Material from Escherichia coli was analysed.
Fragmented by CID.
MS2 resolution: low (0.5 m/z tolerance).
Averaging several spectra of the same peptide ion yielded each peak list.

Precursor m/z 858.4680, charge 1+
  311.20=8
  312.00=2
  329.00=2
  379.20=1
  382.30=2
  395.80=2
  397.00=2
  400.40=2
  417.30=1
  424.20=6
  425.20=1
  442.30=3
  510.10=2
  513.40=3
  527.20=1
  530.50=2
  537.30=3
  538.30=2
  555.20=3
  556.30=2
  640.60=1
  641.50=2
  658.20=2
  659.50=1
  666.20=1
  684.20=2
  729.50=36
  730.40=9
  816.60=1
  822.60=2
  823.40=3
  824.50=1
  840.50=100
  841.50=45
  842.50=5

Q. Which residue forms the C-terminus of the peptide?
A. It is arginine (R).

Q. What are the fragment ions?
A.
- 729.50: y6
- 424.20: b4-H2O
- 537.30: b5-H2O
- 840.50: precursor-H2O
- 425.20: b4-H2O isotope
- 730.40: y6 isotope

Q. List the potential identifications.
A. EAQLLER - confident